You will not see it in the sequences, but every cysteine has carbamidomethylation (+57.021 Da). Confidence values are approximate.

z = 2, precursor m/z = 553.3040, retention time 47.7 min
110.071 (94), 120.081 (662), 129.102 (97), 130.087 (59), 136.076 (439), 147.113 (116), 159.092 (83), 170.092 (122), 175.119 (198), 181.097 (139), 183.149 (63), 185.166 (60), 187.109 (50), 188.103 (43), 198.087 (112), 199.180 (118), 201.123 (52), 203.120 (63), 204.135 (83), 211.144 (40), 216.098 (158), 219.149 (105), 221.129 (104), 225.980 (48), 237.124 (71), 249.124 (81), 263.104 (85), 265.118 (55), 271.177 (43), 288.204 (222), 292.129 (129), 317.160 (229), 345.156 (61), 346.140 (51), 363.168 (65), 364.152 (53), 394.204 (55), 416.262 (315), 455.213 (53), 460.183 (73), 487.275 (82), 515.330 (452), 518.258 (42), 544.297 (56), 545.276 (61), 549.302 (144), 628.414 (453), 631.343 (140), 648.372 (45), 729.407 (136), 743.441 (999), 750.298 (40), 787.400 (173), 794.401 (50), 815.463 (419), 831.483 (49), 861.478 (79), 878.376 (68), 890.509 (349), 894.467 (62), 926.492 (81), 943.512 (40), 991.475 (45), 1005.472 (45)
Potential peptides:
1) GGTFDLVQLR	99%
PTMs: none; Theoretical neutral mass: 1104.5928 Da; Precursor error: +0.6 ppm; Bonds covered: 7 of 9; Cleavage: one end was not made by the enzyme
Fragment assignments: 175.119 y1, 288.204 y2, 416.262 y3, 515.330 y4, 628.414 y5, 743.441 y6, 890.509 y7, 216.098 b3, 363.168 b4, 271.177 y2-NH3, 487.275 y8-H2O^2, 198.087 b3-H2O, 345.156 b4-H2O, 460.183 b5-H2O, 188.103 a3, 544.297 precursor-H2O^2, 221.129 TF-CO internal, 249.124 TF internal, 263.104 FD internal, 346.140 TFD-H2O internal, 364.152 TFD internal, 120.081 imm F

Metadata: Species: Scophthalmus maximus. Sample details: material: liver lipid droplets; time: 48 hours post-injection; treatment: PBS injection (control). Digestion of the proteins employed trypsin. Fragmentation was carried out by HCD, with Q Exactive HF as the instrument.